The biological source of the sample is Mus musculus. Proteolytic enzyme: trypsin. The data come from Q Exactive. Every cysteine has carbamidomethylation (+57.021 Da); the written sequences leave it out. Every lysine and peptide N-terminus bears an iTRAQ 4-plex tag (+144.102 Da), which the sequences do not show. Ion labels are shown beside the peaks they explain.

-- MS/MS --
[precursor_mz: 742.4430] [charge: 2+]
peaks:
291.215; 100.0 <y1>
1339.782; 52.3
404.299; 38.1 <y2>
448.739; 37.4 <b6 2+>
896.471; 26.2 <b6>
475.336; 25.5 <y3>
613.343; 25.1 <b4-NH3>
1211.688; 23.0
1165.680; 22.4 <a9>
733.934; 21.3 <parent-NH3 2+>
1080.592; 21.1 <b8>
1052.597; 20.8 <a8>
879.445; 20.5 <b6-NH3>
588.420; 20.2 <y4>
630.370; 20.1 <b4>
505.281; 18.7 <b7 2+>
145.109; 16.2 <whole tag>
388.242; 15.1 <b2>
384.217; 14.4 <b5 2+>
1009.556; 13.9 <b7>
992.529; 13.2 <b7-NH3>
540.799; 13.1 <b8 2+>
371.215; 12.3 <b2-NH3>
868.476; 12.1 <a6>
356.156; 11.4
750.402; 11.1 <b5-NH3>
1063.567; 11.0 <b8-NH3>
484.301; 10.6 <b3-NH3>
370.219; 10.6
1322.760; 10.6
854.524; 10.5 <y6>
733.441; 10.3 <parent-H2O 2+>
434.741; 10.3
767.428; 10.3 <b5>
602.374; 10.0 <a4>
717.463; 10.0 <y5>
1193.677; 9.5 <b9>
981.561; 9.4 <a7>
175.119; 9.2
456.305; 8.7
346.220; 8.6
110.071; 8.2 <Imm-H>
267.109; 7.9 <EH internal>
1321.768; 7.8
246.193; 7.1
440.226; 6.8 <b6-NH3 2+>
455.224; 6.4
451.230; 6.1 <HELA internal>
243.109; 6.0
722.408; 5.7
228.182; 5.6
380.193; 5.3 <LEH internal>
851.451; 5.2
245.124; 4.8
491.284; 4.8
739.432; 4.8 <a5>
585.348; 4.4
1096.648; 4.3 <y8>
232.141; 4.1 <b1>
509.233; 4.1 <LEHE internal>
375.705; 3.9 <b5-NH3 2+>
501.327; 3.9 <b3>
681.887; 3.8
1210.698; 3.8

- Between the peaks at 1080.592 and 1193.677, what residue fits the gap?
  The spacing of 113.085 matches leucine or isoleucine (L/I), whose residue mass is 113.084.

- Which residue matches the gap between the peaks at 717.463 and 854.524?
  Gap 137.061: histidine (H), residue mass 137.059.

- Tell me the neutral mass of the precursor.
  1482.871 Da; that is (m/z − 1.00728) times 2.

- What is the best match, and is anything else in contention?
  SRLEHELAIK (99%)

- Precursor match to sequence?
  The calculated m/z is 742.4454, so the error is -3.2 ppm.

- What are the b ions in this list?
  b1, b2, b3, b4, b5, b6, b7, b8 and b9.

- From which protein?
  Tektin-5 (Tekt5, G5E8A8), residues 449 to 458.

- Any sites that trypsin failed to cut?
  Missed cleavage count: 1; located after R2.